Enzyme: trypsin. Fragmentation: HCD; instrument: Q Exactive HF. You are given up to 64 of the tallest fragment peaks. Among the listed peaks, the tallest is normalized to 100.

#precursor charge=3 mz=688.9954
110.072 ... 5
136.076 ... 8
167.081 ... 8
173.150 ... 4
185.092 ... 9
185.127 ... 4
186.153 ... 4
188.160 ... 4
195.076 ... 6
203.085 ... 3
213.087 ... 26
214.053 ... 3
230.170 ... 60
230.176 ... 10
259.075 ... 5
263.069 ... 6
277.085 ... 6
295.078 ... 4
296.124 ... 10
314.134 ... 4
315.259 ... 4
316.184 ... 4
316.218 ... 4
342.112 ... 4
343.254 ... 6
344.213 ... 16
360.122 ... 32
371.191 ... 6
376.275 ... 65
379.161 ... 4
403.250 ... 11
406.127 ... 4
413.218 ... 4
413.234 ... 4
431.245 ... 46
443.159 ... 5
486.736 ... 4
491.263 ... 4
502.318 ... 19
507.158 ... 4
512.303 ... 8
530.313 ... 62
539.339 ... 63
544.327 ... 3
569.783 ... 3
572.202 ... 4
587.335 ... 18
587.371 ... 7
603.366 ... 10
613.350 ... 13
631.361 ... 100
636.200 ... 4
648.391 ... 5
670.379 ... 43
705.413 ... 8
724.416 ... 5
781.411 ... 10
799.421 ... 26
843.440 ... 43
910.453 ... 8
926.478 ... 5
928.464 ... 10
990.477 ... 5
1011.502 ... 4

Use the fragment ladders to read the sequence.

Precursor m/z = 688.9954, charge = 3+, neutral mass = 2063.964 Da.

y series, C-terminal residue first, counted from water plus a proton (19.018):
y1 376.275: +357.257 = K(+229.16)
y2 539.339: +163.064 = Y
y3 670.379: +131.040 = M
y4 799.421: +129.042 = E
y5 928.464: +129.043 = E
From the last y ion up to MH+: 1136.51 = a gap (residues unknown)

b ladder from the N-terminus, baseline proton = 1.007:
b1 344.213: +343.206 = N with the terminal +229.16
b2 431.245: +87.032 = S
b3 530.313: +99.068 = V
b4 631.361: +101.048 = T
b6 843.440: +212.079 = a gap consistent with D + P
b7 990.477: +147.037 = M(+15.99)

b 990.477 plus y 928.464 differs from the neutral mass plus two protons by 147.04 = M(+15.99)

Result: [TMT6plex]-NSVT<212.079>M[Oxidation]M[Oxidation]EEMYK[TMT6plex], incomplete where a mass is shown.

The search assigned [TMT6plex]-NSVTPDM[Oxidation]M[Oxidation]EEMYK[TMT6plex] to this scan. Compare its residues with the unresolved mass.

212.079 = PD (calculated 212.080)
Calculated mass 2063.962 Da; observed 2063.964 Da.

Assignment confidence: 99%
Peak labels: b4 (631.361); y1 (376.275); y2 (539.339); b3 (530.313); cleaved tag (230.170); b2 (431.245); y3 (670.379); b6 (843.440); internal PDM[Oxidation] (360.122); y4 (799.421); internal PD (213.087); a3 (502.318); b1 (344.213); b4-H2O (613.350); a2 (403.250); y5 (928.464); a4 (603.366); y4-H2O (781.411); internal TPD-H2O (296.124); internal PD-CO (185.092); b3-H2O (512.303); y5-H2O (910.453); imm Y (136.076); internal M[Oxidation]E (277.085); internal DM[Oxidation] (263.069); b7-CH4SO (926.478); b7 (990.477); internal M[Oxidation]E-H2O (259.075); y6-CH4SO (1011.502); internal M[Oxidation]M[Oxidation] (295.078); a1 (316.218); internal TPD (314.134); b2-H2O (413.234); internal M[Oxidation]EE (406.127); internal PDM[Oxidation]M[Oxidation] (507.158); internal PDM[Oxidation]M[Oxidation]E (636.200)